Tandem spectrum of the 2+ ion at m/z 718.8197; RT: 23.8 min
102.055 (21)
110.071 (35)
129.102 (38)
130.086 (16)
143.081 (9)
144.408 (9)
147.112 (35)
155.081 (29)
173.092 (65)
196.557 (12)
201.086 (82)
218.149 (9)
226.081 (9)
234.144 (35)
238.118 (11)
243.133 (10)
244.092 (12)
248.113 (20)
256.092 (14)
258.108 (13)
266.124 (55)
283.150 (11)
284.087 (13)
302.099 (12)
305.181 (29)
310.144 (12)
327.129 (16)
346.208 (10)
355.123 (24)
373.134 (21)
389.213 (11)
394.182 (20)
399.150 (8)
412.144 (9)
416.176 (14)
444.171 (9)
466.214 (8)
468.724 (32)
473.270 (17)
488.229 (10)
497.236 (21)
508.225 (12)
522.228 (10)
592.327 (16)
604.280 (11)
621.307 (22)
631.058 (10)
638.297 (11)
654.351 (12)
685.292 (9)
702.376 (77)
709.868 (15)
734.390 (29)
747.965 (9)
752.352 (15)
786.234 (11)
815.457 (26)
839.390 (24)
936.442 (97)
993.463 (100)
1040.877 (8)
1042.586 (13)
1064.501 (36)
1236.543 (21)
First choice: AEGDAGPSC[+57.0215]SSLASK
How sure: very strong, 99%
Modifications: carbamidomethylation on C9
Formula: C56H93N17O25S
Calculated monoisotopic mass: 1435.6249 Da
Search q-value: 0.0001
Taxon: Sparus aurata
Order not fixed by the main ion series: A1-E2, S10-L12
Explained peaks:
imm E 102.055
y1-H2O 129.102
y1-NH3 130.086
y1 147.112
int. GP 155.081
a2 173.092
b2 201.086
y2 234.144
int. GDA 244.092
b3 258.108
int. EGD-H2O 284.087
int. EGD 302.099
y3 305.181
b4-H2O 355.123
b4 373.134
a5 416.176
b5 444.171
y9(2+) 468.724
y10-H2O(2+) 488.229
y10(2+) 497.236
y6 592.327
y7 752.352
y8 839.390
y9 936.442
y10 993.463
y11 1064.501
y13 1236.543
Looks chimeric with: GAHQNIIPASTGAAK, charge 2, m/z 718.39; its peaks: y2 218.149, b3 266.124, y4 346.208, b4 394.182, b5 508.225, b6 621.307, y8 702.376, b7 734.390, y9 815.457, y11 1042.586

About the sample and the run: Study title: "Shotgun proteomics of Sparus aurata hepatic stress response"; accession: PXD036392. Taxon: Sparus aurata. Recorded for this sample: material: liver; trial: overcrowding; time: 54 days. enzyme=trypsin. These spectra were measured on Q Exactive.